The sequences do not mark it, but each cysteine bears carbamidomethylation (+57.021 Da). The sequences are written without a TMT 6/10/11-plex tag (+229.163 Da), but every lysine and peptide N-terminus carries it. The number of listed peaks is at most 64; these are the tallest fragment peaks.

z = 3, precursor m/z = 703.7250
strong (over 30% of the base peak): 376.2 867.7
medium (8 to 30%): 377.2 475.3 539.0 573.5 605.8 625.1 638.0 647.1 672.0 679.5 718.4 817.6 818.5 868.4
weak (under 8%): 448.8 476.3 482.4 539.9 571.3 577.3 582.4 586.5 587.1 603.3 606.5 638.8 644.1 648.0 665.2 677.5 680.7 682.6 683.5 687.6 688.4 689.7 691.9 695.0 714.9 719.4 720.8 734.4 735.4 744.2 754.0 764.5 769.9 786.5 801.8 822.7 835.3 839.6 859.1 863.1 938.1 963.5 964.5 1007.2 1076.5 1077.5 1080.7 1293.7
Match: NQVYTQLSEVDQVK [99%]
Mods: only the fixed ones
Intensity explained: 62%
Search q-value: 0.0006
Protein: Melanoma inhibitory activity protein 2 (Mia2, Q91ZV0)
Location: 929-942
Fragment assignments:
867.7 b13^2
376.2 y1
638.0 y9^2 or b9-H2O^2
539.0 b7^2
475.3 y2
679.5 y10-H2O^2
718.4 y4
647.1 b9^2
573.5 b8-H2O^2
817.6 y5
377.2 y1 isotope
688.4 y10^2
734.4 b4
719.4 y4 isotope
1076.5 b7
603.3 y3
1077.5 b7 isotope
963.5 b6
571.3 b3
476.3 y2 isotope
769.9 y11^2
735.4 b4 isotope
582.4 b8^2
754.0 b11^2

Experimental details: Sample: Mus musculus. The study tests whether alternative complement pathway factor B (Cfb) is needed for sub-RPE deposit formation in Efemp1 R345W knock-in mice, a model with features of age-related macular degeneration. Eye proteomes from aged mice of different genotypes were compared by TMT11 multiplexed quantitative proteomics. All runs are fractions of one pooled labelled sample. Proteolysis was carried out with trypsin. Instrument = Orbitrap Fusion Lumos; fragmentation = CID. Expect fragment mass errors of up to 0.5 m/z.